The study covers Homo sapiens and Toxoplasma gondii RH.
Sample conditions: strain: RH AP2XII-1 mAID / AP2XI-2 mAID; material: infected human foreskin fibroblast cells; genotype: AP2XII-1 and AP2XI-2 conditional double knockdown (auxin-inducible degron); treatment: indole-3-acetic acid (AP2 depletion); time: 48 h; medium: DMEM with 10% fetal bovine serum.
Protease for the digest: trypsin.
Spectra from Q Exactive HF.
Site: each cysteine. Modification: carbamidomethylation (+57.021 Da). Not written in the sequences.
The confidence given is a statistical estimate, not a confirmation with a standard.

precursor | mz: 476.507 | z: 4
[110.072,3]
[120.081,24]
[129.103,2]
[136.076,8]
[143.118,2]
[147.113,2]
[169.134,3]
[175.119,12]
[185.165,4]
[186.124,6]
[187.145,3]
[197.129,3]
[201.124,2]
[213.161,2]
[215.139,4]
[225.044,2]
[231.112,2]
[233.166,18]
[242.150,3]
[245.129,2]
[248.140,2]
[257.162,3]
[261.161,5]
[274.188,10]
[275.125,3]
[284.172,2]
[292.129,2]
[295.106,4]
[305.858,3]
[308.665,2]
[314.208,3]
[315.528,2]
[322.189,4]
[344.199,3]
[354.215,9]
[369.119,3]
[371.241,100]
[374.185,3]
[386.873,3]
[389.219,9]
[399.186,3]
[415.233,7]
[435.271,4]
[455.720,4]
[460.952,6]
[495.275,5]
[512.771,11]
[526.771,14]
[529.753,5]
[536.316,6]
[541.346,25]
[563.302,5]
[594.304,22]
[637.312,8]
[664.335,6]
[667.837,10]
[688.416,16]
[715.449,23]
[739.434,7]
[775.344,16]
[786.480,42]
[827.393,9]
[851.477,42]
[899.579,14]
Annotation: 110.072 = immonium H; 120.081 = immonium F; 136.076 = immonium Y; 169.134 = internal PV-CO; 175.119 = y1; 186.124 = y3(2+); 197.129 = internal PV; 233.166 = a2; 242.150 = internal LQ; 257.162 = y2-NH3; 261.161 = b2; 274.188 = y2; 275.125 = internal HH; 354.215 = y3-NH3; 371.241 = y3; 389.219 = b3; 415.233 = internal FGIP; 526.771 = b8(2+); 541.346 = y5; 563.302 = y9(2+); 688.416 = y6; 851.477 = y7
Peptide candidates:
1) FLQFLEHHYFGIPVR (99%)
Molecular formula: C94H131N23O20 | Monoisotopic mass: 1901.9941 Da | Share of listed intensity explained: 56% | From protein: Bifunctional protein FolC subfamily protein (BN1205_018620, B9Q6A0) | Precursor neutral mass: 1901.999 Da